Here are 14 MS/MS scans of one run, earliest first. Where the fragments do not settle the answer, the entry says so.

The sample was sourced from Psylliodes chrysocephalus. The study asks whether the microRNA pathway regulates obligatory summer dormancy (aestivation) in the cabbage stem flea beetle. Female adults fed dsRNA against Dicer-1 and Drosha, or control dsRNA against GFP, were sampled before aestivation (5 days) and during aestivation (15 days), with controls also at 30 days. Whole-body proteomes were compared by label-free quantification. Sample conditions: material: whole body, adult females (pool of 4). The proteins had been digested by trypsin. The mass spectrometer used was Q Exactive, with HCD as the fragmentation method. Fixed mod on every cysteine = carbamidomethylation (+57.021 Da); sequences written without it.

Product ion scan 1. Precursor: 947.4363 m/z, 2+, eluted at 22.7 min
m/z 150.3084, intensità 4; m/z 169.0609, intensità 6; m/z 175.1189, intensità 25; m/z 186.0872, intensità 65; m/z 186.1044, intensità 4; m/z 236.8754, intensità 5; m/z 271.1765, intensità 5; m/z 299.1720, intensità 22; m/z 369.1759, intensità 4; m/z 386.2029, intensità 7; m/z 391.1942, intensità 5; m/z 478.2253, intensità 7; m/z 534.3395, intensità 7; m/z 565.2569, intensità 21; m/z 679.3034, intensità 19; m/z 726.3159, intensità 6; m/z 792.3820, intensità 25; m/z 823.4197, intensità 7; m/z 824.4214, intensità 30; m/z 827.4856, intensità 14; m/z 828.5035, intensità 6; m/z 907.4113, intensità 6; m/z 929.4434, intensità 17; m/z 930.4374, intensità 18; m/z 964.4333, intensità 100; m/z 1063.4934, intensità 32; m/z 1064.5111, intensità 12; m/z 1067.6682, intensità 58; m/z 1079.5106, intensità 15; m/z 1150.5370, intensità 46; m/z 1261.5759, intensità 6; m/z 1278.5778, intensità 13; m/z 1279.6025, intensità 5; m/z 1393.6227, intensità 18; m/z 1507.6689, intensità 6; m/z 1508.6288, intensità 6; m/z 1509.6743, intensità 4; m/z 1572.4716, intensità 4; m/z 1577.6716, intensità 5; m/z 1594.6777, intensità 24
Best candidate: ANISNDQSVGDLNSSSER picked at isotope +1
Estimated confidence: 99%
Competing matches: none found
PTMs: none
Theoretical neutral mass: 1891.8508 Da
Bond coverage: 15 of 17
Residues whose order the peaks leave open: A1-N2, S16-E17
Peak identities: {"175.1189": "y1", "391.1942": "y3", "478.2253": "y4", "565.2569": "y5", "679.3034": "y6", "792.3820": "y7", "907.4113": "y8", "964.4333": "y9", "1063.4934": "y10", "1150.5370": "y11", "1278.5778": "y12", "1393.6227": "y13", "1507.6689": "y14", "1594.6777": "y15", "186.0872": "b2", "299.1720": "b3", "386.2029": "b4", "929.4434": "b9", "1261.5759": "y12-NH3", "1577.6716": "y15-NH3", "169.0609": "b2-NH3", "369.1759": "b4-NH3", "726.3159": "b7-NH3", "271.1765": "a3"}

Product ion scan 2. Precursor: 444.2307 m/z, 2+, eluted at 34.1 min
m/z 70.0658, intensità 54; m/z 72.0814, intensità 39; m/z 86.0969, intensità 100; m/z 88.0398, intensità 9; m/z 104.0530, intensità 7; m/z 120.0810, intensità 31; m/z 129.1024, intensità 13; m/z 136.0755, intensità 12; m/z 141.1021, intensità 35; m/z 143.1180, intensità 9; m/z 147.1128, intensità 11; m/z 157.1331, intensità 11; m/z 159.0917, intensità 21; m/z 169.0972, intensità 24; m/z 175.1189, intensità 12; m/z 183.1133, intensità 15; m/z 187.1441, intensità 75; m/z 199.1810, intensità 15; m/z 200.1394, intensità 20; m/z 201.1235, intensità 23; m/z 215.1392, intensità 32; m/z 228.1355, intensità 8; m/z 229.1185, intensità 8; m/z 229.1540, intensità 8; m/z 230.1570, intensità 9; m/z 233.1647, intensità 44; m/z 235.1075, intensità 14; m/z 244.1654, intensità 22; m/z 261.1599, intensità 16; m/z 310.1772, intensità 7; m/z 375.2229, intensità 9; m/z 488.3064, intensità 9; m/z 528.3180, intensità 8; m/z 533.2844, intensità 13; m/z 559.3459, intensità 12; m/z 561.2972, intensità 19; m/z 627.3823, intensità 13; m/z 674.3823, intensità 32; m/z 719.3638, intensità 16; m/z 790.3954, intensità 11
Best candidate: PAWNFPR
Estimated confidence: 75%
Competing matches: none found
Peak identities: {"175.1189": "y1", "533.2844": "y4", "719.3638": "y5", "790.3954": "y6", "169.0972": "b2", "141.1021": "a2", "70.0658": "imm(P)", "120.0810": "imm(F)", "159.0917": "imm(W)"}

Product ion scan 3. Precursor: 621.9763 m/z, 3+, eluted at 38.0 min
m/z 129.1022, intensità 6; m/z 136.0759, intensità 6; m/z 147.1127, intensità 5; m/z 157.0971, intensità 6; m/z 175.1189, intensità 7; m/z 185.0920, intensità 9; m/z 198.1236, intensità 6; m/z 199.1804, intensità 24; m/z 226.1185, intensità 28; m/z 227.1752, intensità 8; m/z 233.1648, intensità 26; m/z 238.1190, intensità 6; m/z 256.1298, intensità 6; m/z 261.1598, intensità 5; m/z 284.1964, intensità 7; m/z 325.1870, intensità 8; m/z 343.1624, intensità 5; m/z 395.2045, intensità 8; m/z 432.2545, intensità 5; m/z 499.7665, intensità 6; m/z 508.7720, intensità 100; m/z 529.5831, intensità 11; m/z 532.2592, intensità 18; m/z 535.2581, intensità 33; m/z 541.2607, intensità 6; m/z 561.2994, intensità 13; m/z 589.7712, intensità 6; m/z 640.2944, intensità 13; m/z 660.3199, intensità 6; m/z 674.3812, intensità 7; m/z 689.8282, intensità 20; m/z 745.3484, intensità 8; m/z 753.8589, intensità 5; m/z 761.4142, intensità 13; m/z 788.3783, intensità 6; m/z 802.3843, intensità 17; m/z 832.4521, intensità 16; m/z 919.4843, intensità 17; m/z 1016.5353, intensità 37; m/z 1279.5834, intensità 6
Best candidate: FIPQVTDFQQQHGYR
Estimated confidence: 75%
Competing matches: none found
Peak identities: {"175.1189": "y1", "395.2045": "y3", "532.2592": "y4", "660.3199": "y5", "788.3783": "y6", "589.7712": "y9(2+)", "1279.5834": "y10", "640.2944": "y10(2+)", "689.8282": "y11(2+)", "753.8589": "y12(2+)", "802.3843": "y13(2+)", "535.2581": "y13(3+)", "261.1598": "b2", "745.3484": "y12-NH3(2+)", "233.1648": "a2", "325.1870": "int. PQV", "541.2607": "int. PQVTD", "136.0759": "imm(Y)"}

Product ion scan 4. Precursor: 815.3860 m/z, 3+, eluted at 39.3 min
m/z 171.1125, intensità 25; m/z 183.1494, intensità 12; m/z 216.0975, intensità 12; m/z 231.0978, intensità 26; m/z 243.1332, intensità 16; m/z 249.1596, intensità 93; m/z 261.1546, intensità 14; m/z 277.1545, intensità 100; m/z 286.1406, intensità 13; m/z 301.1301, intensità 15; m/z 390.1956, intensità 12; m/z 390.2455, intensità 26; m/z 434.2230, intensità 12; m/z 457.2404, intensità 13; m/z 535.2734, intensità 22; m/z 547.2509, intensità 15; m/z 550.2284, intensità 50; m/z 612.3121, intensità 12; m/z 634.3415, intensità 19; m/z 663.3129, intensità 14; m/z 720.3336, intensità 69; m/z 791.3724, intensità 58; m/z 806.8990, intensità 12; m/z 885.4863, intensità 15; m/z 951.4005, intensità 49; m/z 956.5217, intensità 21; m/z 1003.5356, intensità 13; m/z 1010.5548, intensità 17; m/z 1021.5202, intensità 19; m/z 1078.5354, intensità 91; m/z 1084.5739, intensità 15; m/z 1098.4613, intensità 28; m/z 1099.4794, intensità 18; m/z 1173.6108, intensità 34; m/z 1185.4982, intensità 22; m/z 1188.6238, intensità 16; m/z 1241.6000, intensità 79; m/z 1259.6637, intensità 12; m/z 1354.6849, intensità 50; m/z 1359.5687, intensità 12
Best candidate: VADNFKPIAQSSSFCAGICNEK picked at isotope +1
Estimated confidence: 99%
Competing matches: none found
PTMs: only the fixed ones
Theoretical neutral mass: 2442.1308 Da
Bond coverage: 14 of 21
Residues whose order the peaks leave open: V1-A2, N4-F5, K6-I8, N20-K22
Peak identities: {"390.1956": "y3", "550.2284": "y4", "663.3129": "y5", "720.3336": "y6", "791.3724": "y7", "951.4005": "y8", "1098.4613": "y9", "1185.4982": "y10", "1359.5687": "y12", "171.1125": "b2", "286.1406": "b3", "547.2509": "b5", "885.4863": "b8", "956.5217": "b9", "1084.5739": "b10", "1241.6000": "b12-NH3", "216.0975": "int. QS"}

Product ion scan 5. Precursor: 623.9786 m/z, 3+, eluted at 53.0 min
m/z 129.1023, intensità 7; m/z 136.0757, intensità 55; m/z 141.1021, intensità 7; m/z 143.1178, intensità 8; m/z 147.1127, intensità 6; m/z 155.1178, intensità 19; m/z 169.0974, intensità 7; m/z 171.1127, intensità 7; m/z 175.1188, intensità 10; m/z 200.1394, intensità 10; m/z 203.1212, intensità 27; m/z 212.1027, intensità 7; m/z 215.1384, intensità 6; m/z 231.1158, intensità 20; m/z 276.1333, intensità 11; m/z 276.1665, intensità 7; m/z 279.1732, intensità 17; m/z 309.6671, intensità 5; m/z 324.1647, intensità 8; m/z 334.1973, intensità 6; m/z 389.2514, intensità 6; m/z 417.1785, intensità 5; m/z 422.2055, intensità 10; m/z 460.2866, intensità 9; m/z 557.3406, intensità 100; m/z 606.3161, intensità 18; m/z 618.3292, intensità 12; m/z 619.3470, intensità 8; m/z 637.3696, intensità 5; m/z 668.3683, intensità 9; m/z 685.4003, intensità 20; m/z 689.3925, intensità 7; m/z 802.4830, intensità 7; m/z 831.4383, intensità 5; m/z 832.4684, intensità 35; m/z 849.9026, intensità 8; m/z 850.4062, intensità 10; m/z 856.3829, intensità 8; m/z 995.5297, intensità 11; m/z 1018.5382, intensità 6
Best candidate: VMVDAEQTYFQPAITR picked at isotope +1
Estimated confidence: 99%
Competing matches: none found
PTMs: none
Theoretical neutral mass: 1867.9138 Da
Bond coverage: 9 of 15
Residues whose order the peaks leave open: V1-M2, V3-T8
Peak identities: {"175.1188": "y1", "276.1665": "y2", "389.2514": "y3", "460.2866": "y4", "557.3406": "y5", "279.1732": "y5(2+)", "685.4003": "y6", "832.4684": "y7", "995.5297": "y8", "231.1158": "b2", "668.3683": "y6-NH3", "334.1973": "y6-H2O(2+)", "856.3829": "b8-H2O", "203.1212": "a2", "141.1021": "int. PA-CO", "169.0974": "int. PA", "215.1384": "int. IT", "276.1333": "int. FQ", "417.1785": "int. MVDA", "136.0757": "imm(Y)"}

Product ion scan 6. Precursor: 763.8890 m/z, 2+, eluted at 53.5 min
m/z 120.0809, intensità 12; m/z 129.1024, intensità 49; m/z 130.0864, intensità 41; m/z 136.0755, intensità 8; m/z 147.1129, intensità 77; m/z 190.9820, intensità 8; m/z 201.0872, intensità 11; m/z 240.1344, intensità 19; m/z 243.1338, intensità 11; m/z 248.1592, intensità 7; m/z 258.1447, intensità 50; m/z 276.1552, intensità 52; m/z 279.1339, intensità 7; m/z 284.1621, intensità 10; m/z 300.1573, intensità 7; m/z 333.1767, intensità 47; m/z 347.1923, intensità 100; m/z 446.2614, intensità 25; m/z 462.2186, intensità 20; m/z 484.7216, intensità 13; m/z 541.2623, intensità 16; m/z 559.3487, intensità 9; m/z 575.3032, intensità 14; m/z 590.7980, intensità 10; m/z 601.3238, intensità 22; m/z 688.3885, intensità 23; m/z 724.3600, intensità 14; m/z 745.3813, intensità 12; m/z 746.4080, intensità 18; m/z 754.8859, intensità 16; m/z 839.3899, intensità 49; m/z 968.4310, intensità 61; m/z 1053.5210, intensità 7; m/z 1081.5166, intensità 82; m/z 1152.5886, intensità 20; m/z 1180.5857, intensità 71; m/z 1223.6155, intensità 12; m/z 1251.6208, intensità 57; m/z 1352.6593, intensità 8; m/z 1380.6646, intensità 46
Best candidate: EVD(-18.01)RLEDELVAEK
Estimated confidence: 70%
Competing matches: E(-18.01)VDRLEDELVAEK, 10%
These differ only in where the modification sits.
Peak identities, assuming the first: {"147.1129": "y1", "276.1552": "y2", "347.1923": "y3", "446.2614": "y4", "559.3487": "y5", "688.3885": "y6", "601.3238": "y10(2+)", "724.3600": "b6", "839.3899": "b7", "968.4310": "b8", "484.7216": "b8(2+)", "1081.5166": "b9", "541.2623": "b9(2+)", "1180.5857": "b10", "590.7980": "b10(2+)", "1251.6208": "b11", "1380.6646": "b12", "129.1024": "y1-H2O", "130.0864": "y1-NH3", "258.1447": "y2-H2O", "1053.5210": "a9", "1152.5886": "a10", "754.8859": "p-H2O(2+)", "201.0872": "int. AE", "243.1338": "int. LE", "300.1573": "int. VAE"}

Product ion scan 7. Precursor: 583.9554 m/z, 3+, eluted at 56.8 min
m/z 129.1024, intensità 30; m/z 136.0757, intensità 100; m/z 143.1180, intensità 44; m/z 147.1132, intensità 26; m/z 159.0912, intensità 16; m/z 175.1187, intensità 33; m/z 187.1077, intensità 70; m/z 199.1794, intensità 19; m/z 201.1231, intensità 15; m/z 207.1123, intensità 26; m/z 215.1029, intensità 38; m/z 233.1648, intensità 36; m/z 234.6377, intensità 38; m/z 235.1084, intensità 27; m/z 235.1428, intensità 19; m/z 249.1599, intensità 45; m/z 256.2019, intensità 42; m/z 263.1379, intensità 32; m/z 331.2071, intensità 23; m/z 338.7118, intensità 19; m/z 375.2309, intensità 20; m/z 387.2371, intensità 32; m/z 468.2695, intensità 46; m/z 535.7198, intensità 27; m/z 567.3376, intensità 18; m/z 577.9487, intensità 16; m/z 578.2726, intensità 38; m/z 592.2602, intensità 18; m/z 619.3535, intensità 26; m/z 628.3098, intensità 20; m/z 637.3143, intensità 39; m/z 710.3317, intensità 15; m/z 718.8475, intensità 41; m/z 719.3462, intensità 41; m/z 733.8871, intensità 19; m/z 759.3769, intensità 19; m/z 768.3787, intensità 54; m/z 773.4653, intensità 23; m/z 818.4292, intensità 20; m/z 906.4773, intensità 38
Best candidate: DVVYPLESELVHGVR and a calcium ion in place of two protons (+37.947 Da), position not fixed by the fragments
Estimated confidence: 90%
Competing matches: none found
Peak identities: {"175.1187": "y1", "331.2071": "y3", "468.2695": "y4", "234.6377": "y4(2+)", "567.3376": "y5", "637.3143": "y11(2+)", "718.8475": "y12(2+)", "768.3787": "y13(2+)", "215.1029": "b2", "710.3317": "b12(2+)", "628.3098": "y11-H2O(2+)", "759.3769": "y13-H2O(2+)", "187.1077": "a2", "577.9487": "p-H2O(3+)", "578.2726": "p-NH3(3+)", "235.1428": "int. VY-CO", "263.1379": "int. VY", "136.0757": "imm(Y)", "719.3462": "y12(2+) M+1"}

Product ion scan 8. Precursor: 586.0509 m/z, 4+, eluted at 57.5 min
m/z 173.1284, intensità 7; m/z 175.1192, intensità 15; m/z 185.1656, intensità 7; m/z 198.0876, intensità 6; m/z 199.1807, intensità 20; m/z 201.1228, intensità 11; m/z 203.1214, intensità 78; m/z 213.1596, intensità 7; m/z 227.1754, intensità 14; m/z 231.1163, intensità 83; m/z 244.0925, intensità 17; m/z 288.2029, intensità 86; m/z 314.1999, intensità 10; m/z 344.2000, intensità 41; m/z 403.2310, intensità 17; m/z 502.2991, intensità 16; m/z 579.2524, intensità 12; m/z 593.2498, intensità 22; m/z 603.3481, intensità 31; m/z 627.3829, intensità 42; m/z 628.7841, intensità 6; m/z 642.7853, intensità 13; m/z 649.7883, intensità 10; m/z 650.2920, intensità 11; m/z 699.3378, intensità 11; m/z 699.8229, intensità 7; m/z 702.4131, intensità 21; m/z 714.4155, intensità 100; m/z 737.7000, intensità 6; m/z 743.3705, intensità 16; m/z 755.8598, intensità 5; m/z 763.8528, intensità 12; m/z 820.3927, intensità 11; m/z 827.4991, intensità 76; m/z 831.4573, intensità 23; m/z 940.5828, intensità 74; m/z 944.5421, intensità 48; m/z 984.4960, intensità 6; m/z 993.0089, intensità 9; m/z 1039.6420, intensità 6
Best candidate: IN(+0.98)QNDADKFNHVLEVTVDLR
Estimated confidence: 60%
Competing matches: INQNDADKFN(+0.98)HVLEVTVDLR, 10%; INQN(+0.98)DADKFNHVLEVTVDLR, 10%; INQ(+0.98)NDADKFNHVLEVTVDLR, 10%
These differ only in where the modification sits.
Peak identities, assuming the first: {"175.1192": "y1", "288.2029": "y2", "403.2310": "y3", "502.2991": "y4", "603.3481": "y5", "702.4131": "y6", "831.4573": "y7", "944.5421": "y8", "993.0089": "y17(2+)", "743.3705": "y19(3+)", "649.7883": "b11(2+)", "820.3927": "b14(2+)", "984.4960": "y17-NH3(2+)", "201.1228": "a2", "650.2920": "b11(2+) M+1"}

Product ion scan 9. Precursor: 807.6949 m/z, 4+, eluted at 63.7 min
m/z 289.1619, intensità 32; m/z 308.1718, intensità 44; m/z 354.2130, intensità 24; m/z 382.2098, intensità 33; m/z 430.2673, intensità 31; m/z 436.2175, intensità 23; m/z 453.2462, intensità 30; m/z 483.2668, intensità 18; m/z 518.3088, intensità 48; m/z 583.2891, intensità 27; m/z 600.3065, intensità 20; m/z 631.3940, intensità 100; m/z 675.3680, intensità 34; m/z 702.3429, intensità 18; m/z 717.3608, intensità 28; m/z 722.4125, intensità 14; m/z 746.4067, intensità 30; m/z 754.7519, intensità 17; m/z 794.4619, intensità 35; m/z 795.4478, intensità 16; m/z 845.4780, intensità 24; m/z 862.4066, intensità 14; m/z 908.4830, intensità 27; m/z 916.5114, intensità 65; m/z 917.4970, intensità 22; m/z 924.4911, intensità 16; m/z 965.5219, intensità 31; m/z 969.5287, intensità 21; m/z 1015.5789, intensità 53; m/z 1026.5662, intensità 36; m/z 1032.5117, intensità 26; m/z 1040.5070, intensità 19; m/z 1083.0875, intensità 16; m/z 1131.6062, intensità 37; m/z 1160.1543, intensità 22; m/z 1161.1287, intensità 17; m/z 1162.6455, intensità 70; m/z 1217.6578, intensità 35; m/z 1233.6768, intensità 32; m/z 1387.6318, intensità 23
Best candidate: HGIPLLYNGPLNDELILHTLTTNKEPVSK picked at isotope +1
Estimated confidence: 90%
Competing matches: none found
PTMs: none
Theoretical neutral mass: 3225.7398 Da
Bond coverage: 11 of 28
Residues whose order the peaks leave open: H1-I3, P4-L5, D13-H18, T19-E25, P26-K29
Peak identities: {"430.2673": "y4", "1217.6578": "y11", "969.5287": "y17(2+)", "1026.5662": "y18(2+)", "1083.0875": "y19(2+)", "722.4125": "y19(3+)", "1131.6062": "y20(2+)", "754.7519": "y20(3+)", "1160.1543": "y21(2+)", "308.1718": "b3", "518.3088": "b5", "631.3940": "b6", "794.4619": "b7", "908.4830": "b8", "965.5219": "b9", "483.2668": "b9(2+)", "382.2098": "int. NGPL", "453.2462": "int. HTLT"}

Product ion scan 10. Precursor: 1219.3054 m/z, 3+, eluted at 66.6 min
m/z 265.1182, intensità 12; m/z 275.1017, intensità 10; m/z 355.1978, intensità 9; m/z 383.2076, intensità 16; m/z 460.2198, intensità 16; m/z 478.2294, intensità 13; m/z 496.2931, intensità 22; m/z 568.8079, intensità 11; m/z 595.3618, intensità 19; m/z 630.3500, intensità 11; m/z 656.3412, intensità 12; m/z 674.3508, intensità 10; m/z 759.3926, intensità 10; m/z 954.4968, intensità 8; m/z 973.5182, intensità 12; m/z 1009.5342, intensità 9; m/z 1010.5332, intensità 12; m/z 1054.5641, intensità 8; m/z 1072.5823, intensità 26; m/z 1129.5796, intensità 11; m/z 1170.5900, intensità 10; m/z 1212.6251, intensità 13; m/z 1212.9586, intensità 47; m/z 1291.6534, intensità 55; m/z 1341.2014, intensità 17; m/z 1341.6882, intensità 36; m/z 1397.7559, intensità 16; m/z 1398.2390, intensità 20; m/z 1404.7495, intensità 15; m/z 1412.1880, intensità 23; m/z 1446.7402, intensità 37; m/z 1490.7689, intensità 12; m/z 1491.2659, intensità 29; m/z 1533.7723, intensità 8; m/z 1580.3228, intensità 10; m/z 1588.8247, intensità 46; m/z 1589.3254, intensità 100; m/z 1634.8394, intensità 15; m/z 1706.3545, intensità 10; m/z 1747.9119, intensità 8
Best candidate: EYGKPVWIVPLNPEFHLTEGQPLHLEGTVEPK picked at isotope +2
Estimated confidence: 80%
Competing matches: EYGKPVWIVPLN(+0.98)PEFHLTEGQPLHLEGTVEPK picked at isotope +1, 5%
A deamidated peptide is hard to tell from a heavier isotope of the unmodified one.
Peak identities, assuming the first: {"630.3500": "y6", "759.3926": "y7", "1009.5342": "y9", "1404.7495": "y13", "1533.7723": "y14", "1634.8394": "y15", "1747.9119": "y16", "1129.5796": "y20(2+)", "1291.6534": "y23(2+)", "1341.2014": "y24(2+)", "1397.7559": "y25(2+)", "1490.7689": "y26(2+)", "1588.8247": "y28(2+)", "478.2294": "b4", "674.3508": "b6", "973.5182": "b8", "1072.5823": "b9", "1010.5332": "b17(2+)", "355.1978": "y3-H2O", "1580.3228": "y28-NH3(2+)", "275.1017": "b2-H2O", "460.2198": "b4-H2O", "656.3412": "b6-H2O", "1054.5641": "b9-H2O", "265.1182": "a2", "1212.6251": "p-H2O(3+)", "1212.9586": "p-NH3(3+)", "383.2076": "int. PVW", "496.2931": "int. PVWI", "595.3618": "int. PVWIV", "1491.2659": "y26(2+) M+1", "1589.3254": "y28(2+) M+1"}

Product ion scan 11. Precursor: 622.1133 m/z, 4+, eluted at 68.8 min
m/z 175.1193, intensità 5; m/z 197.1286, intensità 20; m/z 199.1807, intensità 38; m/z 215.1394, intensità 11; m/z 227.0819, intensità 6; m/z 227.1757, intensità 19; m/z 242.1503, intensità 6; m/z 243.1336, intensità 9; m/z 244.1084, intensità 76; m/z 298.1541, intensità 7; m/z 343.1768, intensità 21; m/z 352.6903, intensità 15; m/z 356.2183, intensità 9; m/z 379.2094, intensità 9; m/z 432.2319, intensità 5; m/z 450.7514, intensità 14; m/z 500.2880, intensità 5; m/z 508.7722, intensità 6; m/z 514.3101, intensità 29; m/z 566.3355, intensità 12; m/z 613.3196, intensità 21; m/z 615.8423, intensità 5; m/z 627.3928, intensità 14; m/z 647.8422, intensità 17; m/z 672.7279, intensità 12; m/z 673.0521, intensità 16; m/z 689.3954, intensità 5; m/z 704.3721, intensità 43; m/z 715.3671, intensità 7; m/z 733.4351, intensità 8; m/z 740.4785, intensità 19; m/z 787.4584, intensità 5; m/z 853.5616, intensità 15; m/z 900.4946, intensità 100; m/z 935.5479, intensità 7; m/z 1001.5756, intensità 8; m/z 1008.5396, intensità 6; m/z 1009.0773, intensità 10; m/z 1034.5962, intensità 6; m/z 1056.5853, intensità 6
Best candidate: LLELPYTNKDLSMIIILPNKR picked at isotope +1
Estimated confidence: 90%
Competing matches: none found
PTMs: none
Theoretical neutral mass: 2483.4186 Da
Bond coverage: 8 of 20
Residues whose order the peaks leave open: L4-I14, N19-K20
Peak identities: {"175.1193": "y1", "514.3101": "y4", "627.3928": "y5", "740.4785": "y6", "853.5616": "y7", "227.1757": "b2", "356.2183": "b3", "1034.5962": "b18(2+)", "199.1807": "a2"}

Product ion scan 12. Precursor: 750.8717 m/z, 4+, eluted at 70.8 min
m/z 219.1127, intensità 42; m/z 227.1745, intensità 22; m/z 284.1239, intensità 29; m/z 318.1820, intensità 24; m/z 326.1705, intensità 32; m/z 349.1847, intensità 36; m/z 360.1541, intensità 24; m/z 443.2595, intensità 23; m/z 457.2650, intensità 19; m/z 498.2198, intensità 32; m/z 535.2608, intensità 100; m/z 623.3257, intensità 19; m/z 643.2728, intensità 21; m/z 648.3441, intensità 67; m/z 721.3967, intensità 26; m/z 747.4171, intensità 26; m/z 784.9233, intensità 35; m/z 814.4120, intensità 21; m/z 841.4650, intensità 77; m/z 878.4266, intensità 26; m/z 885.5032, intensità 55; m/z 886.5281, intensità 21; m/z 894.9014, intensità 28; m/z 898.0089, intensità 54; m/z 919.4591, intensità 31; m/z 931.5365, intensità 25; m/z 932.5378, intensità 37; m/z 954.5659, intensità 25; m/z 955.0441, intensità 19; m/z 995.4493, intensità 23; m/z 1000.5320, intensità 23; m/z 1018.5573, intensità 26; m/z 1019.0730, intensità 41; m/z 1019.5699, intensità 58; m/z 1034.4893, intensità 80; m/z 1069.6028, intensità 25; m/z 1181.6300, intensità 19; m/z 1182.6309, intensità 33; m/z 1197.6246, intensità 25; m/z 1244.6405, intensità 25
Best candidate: LLDGGFATQLSCHVQQPIDGDVLWSSR picked at isotope +1
Estimated confidence: 90%
Competing matches: none found
PTMs: only the fixed ones
Theoretical neutral mass: 2998.4607 Da
Bond coverage: 9 of 26
Residues whose order the peaks leave open: D3-Q15, P17-I18, G20-D21, S25-R27
Peak identities: {"349.1847": "y3", "535.2608": "y4", "648.3441": "y5", "747.4171": "y6", "919.4591": "y8", "1034.4893": "y9", "1244.6405": "y11", "227.1745": "b2", "814.4120": "b15(2+)", "878.4266": "b16(2+)", "326.1705": "int. PID", "498.2198": "int. PIDGD"}

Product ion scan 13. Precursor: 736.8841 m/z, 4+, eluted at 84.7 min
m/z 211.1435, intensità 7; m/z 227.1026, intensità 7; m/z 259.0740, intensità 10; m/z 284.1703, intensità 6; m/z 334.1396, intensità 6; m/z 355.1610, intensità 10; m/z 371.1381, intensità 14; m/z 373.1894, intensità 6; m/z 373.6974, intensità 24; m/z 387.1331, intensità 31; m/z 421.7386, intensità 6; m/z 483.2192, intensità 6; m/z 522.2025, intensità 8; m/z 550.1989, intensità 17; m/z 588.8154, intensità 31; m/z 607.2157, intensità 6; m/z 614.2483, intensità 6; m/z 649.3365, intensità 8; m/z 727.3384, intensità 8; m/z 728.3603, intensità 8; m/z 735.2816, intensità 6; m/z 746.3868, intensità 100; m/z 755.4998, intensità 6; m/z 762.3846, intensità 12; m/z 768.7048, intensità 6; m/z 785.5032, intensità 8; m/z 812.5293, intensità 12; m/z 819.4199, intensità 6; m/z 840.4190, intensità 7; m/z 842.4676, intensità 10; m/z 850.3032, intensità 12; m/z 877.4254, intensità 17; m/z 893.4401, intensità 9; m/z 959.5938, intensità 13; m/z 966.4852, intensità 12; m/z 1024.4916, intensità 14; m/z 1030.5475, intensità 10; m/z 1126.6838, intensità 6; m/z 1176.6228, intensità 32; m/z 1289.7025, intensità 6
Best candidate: GILNTNDLSPEQQMLLPLFCYVIHK picked at isotope +1
Estimated confidence: 90%
Competing matches: none found
PTMs: only the fixed ones
Theoretical neutral mass: 2942.5034 Da
Bond coverage: 6 of 24
Residues whose order the peaks leave open: G1-D7, L8-L15, P17-L18, C20-I23, H24-K25
Peak identities: {"284.1703": "y2", "819.4199": "y6", "966.4852": "y7", "1176.6228": "y9", "588.8154": "y9(2+)", "1289.7025": "y10", "728.3603": "b7"}

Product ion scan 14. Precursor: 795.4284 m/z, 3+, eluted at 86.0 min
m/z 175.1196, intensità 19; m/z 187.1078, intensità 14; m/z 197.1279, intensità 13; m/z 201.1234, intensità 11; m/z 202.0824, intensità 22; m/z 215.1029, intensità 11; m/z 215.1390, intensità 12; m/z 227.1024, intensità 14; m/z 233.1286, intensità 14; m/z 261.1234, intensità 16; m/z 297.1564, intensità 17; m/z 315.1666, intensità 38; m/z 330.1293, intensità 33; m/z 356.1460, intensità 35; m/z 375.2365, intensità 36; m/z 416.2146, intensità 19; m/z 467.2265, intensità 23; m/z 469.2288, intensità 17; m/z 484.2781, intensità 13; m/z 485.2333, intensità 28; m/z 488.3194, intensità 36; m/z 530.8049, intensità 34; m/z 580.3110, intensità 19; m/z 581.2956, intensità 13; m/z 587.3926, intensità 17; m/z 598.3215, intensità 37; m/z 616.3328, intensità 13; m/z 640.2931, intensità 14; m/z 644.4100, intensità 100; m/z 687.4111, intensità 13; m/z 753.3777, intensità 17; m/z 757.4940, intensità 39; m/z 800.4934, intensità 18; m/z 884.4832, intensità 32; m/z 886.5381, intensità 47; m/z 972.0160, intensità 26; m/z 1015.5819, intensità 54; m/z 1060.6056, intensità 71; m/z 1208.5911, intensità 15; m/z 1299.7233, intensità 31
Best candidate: NSLTSIPEEIGNLEELGVLSLR picked at isotope +1
Estimated confidence: 90%
Competing matches: none found
PTMs: none
Theoretical neutral mass: 2382.2642 Da
Bond coverage: 13 of 21
Residues whose order the peaks leave open: N1-S2, S5-I6, P7-I10, G11-L13, S20-L21
Peak identities: {"175.1196": "y1", "375.2365": "y3", "488.3194": "y4", "587.3926": "y5", "644.4100": "y6", "757.4940": "y7", "886.5381": "y8", "1015.5819": "y9", "1299.7233": "y12", "884.4832": "y16(2+)", "202.0824": "b2", "315.1666": "b3", "416.2146": "b4", "616.3328": "b6", "297.1564": "b3-H2O", "485.2333": "b5-H2O", "598.3215": "b6-H2O", "197.1279": "int. LT-H2O", "201.1234": "int. SL", "215.1390": "int. LT", "227.1024": "int. PE", "356.1460": "int. PEE", "469.2288": "int. IPEE", "640.2931": "int. PEEIGN"}